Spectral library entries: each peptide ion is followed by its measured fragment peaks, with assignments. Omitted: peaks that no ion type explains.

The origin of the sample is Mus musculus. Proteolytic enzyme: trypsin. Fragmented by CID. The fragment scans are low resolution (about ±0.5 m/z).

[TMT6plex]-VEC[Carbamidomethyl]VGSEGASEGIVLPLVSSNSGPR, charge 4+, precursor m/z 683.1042
559.78 49 b9 2+
667.92 29 b11 2+
670.25 100 y13 2+
698.27 35 y14 2+
762.91 27 y15 2+
858.85 30 b15 2+
870.31 35 y18 2+
1013.36 27 y10 or b18 2+
Est. probability: 99%

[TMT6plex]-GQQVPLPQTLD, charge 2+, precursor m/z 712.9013
543.18 5 b3
573.21 78 y5
574.39 6 y5 isotope
642.32 100 b4
703.85 27 p-H2O 2+
783.28 88 y7
852.38 98 b6
1077.53 11 b8
Est. probability: 99%

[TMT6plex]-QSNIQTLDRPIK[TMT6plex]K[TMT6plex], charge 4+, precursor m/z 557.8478
367.33 100 y2 2+
376.16 6 y1
542.13 24 b3-NH3
543.19 12 b3-NH3 isotope
553.49 82 p-H2O 4+
714.73 17 y8 2+
778.80 14 y9 2+
936.00 9 y12 2+
Est. probability: 99%

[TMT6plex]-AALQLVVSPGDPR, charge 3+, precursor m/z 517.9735
272.12 34 y2
363.91 29 y7 2+ or b5 2+
413.42 100 b6 2+ or y8 2+
444.08 3 y4
462.63 61 b7 2+
470.31 6 y9 2+
497.46 13 b8-H2O 2+
506.40 99 b8 2+
512.05 11 p-H2O 3+
541.12 42 y5
542.28 16 y5 isotope
613.21 6 b4
628.14 44 y6
629.14 13 y6 isotope
640.98 21 b11 2+
726.24 9 b5
727.16 38 y7
728.21 13 y7 isotope
924.33 11 b7
925.41 8 b7 isotope
1011.35 4 b8
1012.38 3 b8 isotope
Est. probability: 99%